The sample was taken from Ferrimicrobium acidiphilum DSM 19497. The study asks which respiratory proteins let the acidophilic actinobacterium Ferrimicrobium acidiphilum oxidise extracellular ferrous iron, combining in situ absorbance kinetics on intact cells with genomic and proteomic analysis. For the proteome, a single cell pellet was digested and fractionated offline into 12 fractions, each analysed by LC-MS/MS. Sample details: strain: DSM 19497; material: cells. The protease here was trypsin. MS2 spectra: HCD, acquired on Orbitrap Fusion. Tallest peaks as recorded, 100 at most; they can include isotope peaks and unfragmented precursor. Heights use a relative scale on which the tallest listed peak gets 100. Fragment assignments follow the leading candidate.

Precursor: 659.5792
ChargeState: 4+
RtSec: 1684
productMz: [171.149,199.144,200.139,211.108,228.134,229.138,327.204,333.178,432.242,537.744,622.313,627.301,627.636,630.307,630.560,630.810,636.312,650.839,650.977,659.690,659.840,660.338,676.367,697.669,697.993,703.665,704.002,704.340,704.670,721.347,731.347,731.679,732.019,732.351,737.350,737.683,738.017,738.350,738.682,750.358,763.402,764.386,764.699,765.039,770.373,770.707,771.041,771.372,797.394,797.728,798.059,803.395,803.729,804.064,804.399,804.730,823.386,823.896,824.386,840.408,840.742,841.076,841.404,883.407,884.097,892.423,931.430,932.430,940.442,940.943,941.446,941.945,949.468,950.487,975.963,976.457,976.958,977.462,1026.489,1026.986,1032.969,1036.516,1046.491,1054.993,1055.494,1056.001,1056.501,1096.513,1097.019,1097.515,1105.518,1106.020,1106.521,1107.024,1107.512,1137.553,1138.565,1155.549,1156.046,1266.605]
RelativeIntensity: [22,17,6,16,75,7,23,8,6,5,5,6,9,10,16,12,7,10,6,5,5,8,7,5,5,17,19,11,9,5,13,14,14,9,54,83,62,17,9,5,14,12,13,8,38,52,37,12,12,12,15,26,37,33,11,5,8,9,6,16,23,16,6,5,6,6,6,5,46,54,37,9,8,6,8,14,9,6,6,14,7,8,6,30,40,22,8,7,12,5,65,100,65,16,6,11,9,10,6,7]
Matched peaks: 333.178 y3 +ADK | 432.242 y4 +V | 676.367 y6 +MI | 763.402 y7 +S | 1036.516 y9 +SW | 1137.553 y10 +T | 1266.605 y11 +E | 823.386 y15^2 | 940.442 y17^2 +PH | 627.301 y17^3 | 975.963 y18^2 +A | 650.977 y18^3 | 1026.489 y19^2 +T | 1054.993 y20^2 +G | 703.665 y20^3 | 1105.518 y21^2 +T | 737.350 y21^3 | 770.373 y22^3 +V | 803.395 y23^3 +V | 228.134 b2 +VQ | 327.204 b3 +V | 697.669 b20^3 | 883.407 y16-17^2 | 931.430 y17-18^2 | 1046.491 y20-17^2 | 1096.513 y21-18^2 | 1097.019 y21-17^2 | 211.108 b2-17 | 200.139 a2 | 171.149 VV-28 internal | 199.144 VV internal | 229.138 b2+i | 627.636 y17^3+i | 704.002 y20^3+i | 704.340 y20^3+2i | 704.670 y20^3+3i | 737.683 y21^3+i | 738.017 y21^3+2i | 738.350 y21^3+3i | 770.707 y22^3+i | 771.041 y22^3+2i | 771.372 y22^3+3i | 803.729 y23^3+i | 804.064 y23^3+2i | 804.399 y23^3+3i | 940.943 y17^2+i | 941.446 y17^2+2i | 941.945 y17^2+3i | 976.457 y18^2+i | 976.958 y18^2+2i | 977.462 y18^2+3i | 1026.986 y19^2+i | 1055.494 y20^2+i | 1056.001 y20^2+2i | 1056.501 y20^2+3i | 1097.515 y21-17^2+i | 1106.020 y21^2+i | 1106.521 y21^2+2i | 1107.024 y21^2+3i | 1138.565 y10+i
Top hit: VQVVTGTAPHGQGHETSWSMIVADK [confident, 99%]
Molecular formula: C114H179N33O37S
Theoretical neutral mass: 2634.2860 Da
Error: +0.6 ppm
Matched intensity: 79%
Backbone bonds with an ion: 16 of 24
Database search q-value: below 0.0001
Measured neutral mass: 2634.288 Da
Residues the ladder does not order: V1-Q2, P9-H10, G11-H14, S17-W18, A23-K25